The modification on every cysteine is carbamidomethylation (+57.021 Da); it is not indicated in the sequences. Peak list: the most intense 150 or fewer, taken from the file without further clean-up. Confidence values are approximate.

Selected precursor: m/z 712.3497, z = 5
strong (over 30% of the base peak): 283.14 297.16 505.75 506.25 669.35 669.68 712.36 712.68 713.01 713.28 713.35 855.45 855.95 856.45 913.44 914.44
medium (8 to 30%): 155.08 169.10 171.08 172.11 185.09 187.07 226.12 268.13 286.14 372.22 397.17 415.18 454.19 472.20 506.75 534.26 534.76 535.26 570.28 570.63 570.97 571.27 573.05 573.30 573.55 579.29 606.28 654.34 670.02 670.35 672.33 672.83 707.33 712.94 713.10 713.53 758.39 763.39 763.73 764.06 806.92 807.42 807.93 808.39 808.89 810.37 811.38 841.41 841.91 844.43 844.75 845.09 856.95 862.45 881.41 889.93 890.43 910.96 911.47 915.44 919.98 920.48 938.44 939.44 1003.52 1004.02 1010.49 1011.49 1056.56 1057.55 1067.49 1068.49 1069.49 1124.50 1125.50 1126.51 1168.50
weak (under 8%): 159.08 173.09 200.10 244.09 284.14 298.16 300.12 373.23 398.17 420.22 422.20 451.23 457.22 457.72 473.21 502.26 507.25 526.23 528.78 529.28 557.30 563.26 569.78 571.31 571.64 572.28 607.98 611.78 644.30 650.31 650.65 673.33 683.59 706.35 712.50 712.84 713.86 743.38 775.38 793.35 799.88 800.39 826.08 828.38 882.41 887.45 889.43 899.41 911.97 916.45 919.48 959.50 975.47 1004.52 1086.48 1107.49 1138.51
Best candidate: [Acetyl]-AATEGVGEAAQGGEPGQPAQPPPQPHPPPPQQQHK, high, 99%
Molecular formula: C154H233N47O51 | Calculated monoisotopic mass: 3556.7084 Da | Matched intensity: 46% | Cleavages seen: 17 of 34 | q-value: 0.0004 | Precursor neutral mass: 3556.712 Da | Order not fixed by the main ion series: A1-A2, G7-A9, G12-E14, P15-Q17, P18-A19, P23-H26, P29-K35
Marked peaks: 862.45 (y7), 959.50 (y8), 1056.56 (y9), 528.78 (y9^2), 758.39 (y13^2), 806.92 (y14^2), 855.45 (y15^2), 570.63 (y15^3), 919.48 (y16^2), 1003.52 (y18^2), 669.35 (y18^3), 763.39 (y21^3), 844.43 (y24^3), 185.09 (b2), 286.14 (b3), 415.18 (b4), 472.20 (b5), 571.27 (b6), 828.38 (b9), 899.41 (b10), 910.96 (y16-17^2), 268.13 (b3-18), 397.17 (b4-18), 454.19 (b5-18), 810.37 (b9-18), 881.41 (b10-18), 1124.50 (b13-17), 244.09 (int GGE), 283.14 (int PGQ), 297.16 (int QPA), 420.22 (int QPPP), 451.23 (int PPQQ), 579.29 (int PPQQQ), 654.34 (int PPPQPH), 284.14 (int PGQ 13C), 298.16 (int QPA 13C), 398.17 (b4-18 13C), 473.21 (b5 13C), 529.28 (y9^2 13C), 570.97 (y15^3 13C), 571.31 (y15^3 13C2), 669.68 (y18^3 13C), 670.02 (y18^3 13C2), 670.35 (y18^3 13C3), 763.73 (y21^3 13C), 764.06 (y21^3 13C2), 855.95 (y15^2 13C), 856.45 (y15^2 13C2), 856.95 (y15^2 13C3), 882.41 (b10-18 13C), 911.47 (y16-17^2 13C), 911.97 (y16-17^2 13C2), 919.98 (y16^2 13C), 920.48 (y16^2 13C2), 1004.02 (y18^2 13C), 1004.52 (y18^2 13C2), 1057.55 (y9 13C), 1125.50 (b13-17 13C)

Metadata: Cleavage enzyme: trypsin. Frag. method: HCD.